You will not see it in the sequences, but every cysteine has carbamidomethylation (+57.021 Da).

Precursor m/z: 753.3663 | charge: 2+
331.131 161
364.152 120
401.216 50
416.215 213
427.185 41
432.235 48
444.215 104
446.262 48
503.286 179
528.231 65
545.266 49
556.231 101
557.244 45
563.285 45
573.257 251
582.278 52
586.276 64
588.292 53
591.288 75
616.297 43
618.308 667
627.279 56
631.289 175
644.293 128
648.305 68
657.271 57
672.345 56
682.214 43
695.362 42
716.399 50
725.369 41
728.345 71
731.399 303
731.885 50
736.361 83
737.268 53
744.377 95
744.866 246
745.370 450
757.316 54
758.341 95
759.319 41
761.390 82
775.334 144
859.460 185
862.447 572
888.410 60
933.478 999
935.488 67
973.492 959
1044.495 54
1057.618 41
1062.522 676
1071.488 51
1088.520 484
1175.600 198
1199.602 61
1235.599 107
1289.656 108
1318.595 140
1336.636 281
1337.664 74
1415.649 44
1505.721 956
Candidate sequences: {"TDNLEAMLN(+0.98)GGLEK": "99%"}
Modified residues: deamidation on N9 | Calculated mass: 1504.7079 Da | Mass error: +6.7 ppm | Backbone bonds with an ion: 9 of 13 | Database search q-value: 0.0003 | Measured neutral mass: 1504.718 Da | Order not shown by the fragments: T1-D2, G11-K14
What each peak is: 331.131 [b3], 416.215 [a4], 427.185 [b4-NH3], 444.215 [b4], 446.262 [y4], 503.286 [y5], 556.231 [b5-NH3], 573.257 [b5], 588.292 [y11(2+)], 616.297 [a6], 618.308 [y6], 627.279 [b6-NH3], 644.293 [b6], 731.399 [y7], 744.866 [p-NH3(2+)], 757.316 [b7-H2O], 775.334 [b7], 862.447 [y8], 888.410 [b8], 933.478 [y9], 1044.495 [y10-H2O], 1062.522 [y10], 1175.600 [y11], 1289.656 [y12], 1505.721 [p]

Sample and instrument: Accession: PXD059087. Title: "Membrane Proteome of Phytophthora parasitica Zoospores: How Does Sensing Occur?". Organism: Phytophthora nicotianae. Conditions of this sample: material: zoospore flagella membrane fraction; time: zoospore stage; medium: V8 liquid medium, then 2% water agar for 7 days, zoospores released in water; extract: membrane-enriched (Mem-PER), SDS-PAGE gel band in-gel tryptic digest. Protease for the digest: trypsin. Instrument used: timsTOF Pro.